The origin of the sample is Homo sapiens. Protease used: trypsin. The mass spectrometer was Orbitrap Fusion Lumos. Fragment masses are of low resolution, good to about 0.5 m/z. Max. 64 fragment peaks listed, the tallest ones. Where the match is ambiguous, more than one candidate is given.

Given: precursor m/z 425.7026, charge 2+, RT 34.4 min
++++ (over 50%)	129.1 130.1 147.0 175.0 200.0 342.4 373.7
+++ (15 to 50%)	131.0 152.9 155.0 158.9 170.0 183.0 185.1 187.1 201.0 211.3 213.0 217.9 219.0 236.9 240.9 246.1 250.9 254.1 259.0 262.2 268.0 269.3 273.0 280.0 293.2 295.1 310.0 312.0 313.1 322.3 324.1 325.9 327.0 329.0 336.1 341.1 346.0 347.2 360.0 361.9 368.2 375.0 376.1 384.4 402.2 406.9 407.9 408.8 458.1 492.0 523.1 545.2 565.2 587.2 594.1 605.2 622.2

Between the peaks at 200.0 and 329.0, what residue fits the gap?
A residue mass of 129.0, that of glutamate (E), matches the observed gap of 129.0.

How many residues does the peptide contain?
A total of 7 residues.

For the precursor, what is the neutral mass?
Evaluating 2 × (m/z − 1.00728) gives 849.391 Da.

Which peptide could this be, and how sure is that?
QAEM(ox)EVK
Probability correct: 0.99

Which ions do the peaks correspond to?
  147.0 y1
  246.1 y2
  200.0 b2
  329.0 b3
  605.2 b5
  129.1 y1-H2O
  183.0 b2-NH3
  312.0 b3-NH3
  587.2 b5-H2O